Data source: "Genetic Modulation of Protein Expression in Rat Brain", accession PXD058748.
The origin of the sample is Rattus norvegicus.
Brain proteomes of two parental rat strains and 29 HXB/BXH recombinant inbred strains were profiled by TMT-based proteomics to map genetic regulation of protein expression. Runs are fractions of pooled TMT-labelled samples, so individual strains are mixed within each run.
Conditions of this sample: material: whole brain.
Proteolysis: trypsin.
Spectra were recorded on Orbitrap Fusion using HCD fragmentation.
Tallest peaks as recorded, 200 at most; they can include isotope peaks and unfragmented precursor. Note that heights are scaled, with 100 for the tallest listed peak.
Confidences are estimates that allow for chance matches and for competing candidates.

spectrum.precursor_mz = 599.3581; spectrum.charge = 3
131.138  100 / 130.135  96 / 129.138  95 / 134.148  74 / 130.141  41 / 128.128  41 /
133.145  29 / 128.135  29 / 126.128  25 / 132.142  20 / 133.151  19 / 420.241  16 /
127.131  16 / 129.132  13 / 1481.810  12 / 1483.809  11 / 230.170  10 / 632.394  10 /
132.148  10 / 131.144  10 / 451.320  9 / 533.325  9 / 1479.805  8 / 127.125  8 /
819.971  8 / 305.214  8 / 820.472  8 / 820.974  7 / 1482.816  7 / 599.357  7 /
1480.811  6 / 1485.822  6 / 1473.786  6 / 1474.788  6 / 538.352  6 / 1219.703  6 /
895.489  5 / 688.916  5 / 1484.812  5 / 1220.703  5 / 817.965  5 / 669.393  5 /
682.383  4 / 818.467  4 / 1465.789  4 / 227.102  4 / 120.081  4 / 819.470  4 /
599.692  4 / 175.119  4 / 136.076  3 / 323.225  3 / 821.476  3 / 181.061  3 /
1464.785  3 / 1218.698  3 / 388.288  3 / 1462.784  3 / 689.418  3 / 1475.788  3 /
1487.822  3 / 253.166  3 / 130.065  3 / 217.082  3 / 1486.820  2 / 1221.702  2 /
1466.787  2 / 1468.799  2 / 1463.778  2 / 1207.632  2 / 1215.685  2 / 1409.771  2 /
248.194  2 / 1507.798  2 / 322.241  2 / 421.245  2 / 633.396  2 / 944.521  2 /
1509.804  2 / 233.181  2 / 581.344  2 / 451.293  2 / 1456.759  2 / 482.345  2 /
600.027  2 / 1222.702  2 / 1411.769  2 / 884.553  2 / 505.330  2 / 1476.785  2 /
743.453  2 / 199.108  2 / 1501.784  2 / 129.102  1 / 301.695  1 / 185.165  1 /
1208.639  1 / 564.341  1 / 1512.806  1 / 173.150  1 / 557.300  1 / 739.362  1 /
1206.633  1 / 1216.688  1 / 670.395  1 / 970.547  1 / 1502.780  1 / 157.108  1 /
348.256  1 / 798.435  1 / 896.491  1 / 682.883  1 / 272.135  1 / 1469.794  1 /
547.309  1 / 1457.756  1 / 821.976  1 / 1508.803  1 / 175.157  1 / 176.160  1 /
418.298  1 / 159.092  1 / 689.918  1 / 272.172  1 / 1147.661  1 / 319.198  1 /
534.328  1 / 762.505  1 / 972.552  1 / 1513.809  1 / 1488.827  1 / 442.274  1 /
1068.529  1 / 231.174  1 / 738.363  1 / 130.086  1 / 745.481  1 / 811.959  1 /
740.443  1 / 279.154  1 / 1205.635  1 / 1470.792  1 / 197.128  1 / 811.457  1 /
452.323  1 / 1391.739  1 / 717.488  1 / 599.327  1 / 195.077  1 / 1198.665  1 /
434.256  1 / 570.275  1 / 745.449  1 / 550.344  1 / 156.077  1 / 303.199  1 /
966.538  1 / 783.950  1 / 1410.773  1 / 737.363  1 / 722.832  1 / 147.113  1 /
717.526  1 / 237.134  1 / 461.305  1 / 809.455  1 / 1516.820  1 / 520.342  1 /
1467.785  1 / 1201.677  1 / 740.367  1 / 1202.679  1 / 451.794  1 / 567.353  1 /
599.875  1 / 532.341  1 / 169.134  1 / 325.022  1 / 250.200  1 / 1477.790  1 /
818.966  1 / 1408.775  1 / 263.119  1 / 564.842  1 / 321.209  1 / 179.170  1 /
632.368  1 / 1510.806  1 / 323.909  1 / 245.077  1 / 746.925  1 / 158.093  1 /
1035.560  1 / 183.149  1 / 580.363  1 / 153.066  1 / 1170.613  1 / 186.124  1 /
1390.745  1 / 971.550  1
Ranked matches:
1. (tmtpro)-DIVLRPEMSK(tmtpro) [0.99]
Modified residues: a TMTpro tag on the N-terminus and a TMTpro tag on K10; Molecular formula: C67[13C]14H140N16[15N]4O22S; Calculated monoisotopic mass: 1795.0523 Da; Matched intensity: 70%; Bonds covered: 9 of 9; From protein: Bifunctional epoxide hydrolase 2 (Ephx2, P80299); Protein positions: 495-504; Observed mass: 1795.052 Da; Stretches of unproven order: none
Interpreted peaks:
* 126.128 = reporter
* 127.125 = reporter
* 127.131 = reporter
* 128.128 = reporter
* 128.135 = reporter
* 129.132 = reporter
* 129.138 = reporter
* 130.135 = reporter
* 130.141 = reporter
* 131.138 = reporter
* 131.144 = reporter
* 132.142 = reporter
* 132.148 = reporter
* 133.145 = reporter
* 133.151 = reporter
* 134.148 = reporter
* 305.214 = whole tag
* 420.241 = b1
* 421.245 = b1 M+1
* 451.293 = b5 2+
* 451.320 = y1
* 451.794 = b5 2+ M+1
* 452.323 = y1 M+1
* 482.345 = internal-IVLR
* 505.330 = a2
* 520.342 = y2-H2O
* 533.325 = b2
* 534.328 = b2 M+1
* 538.352 = y2
* 564.341 = b7 2+
* 564.842 = b7 2+ M+1
* 599.357 = precursor 3+
* 599.692 = precursor 3+ M+1
* 600.027 = precursor 3+ M+2
* 632.368 = y8 2+
* 632.394 = b3
* 633.396 = b3 M+1
* 669.393 = y3
* 670.395 = y3 M+1
* 688.916 = y9 2+
* 689.418 = y9 2+ M+1
* 689.918 = y9 2+ M+2
* 717.488 = a4
* 745.481 = b4
* 798.435 = y4
* 884.553 = b5-NH3
* 895.489 = y5
* 896.491 = y5 M+1